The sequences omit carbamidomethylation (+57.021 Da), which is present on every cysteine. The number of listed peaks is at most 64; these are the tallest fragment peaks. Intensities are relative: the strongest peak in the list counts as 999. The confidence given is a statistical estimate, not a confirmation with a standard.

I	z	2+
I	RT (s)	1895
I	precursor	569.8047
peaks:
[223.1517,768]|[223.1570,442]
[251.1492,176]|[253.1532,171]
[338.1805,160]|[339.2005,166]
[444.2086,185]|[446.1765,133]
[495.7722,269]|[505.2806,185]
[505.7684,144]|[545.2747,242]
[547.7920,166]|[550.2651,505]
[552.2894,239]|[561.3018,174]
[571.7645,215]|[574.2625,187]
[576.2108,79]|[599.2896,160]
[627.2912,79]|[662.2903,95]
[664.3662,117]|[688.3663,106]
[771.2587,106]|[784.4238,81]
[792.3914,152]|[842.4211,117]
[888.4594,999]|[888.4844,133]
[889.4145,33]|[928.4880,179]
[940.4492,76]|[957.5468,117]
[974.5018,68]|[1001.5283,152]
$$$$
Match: HLPIQPDYR
Confidence: secure
Next best: none close
Mods: none
Calculated monoisotopic mass: 1137.5931 Da
Error: +1.5 ppm
Matched intensity: 38%
Cleavages seen: 4 of 8
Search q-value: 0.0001
Annotated peaks: a2 at 223.1570, b2 at 251.1492, y2 at 338.1805, int(PIQ) at 339.2005, y4 at 550.2651, p-NH3++ at 561.3018, y7 at 888.4594, y8 at 1001.5283

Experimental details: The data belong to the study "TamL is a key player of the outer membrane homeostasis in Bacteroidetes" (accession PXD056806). The specimen is from Flavobacterium johnsoniae. Conditions of this sample: medium: CYE medium. The protease here was trypsin. The mass spectrometer used for acquisition was timsTOF Pro.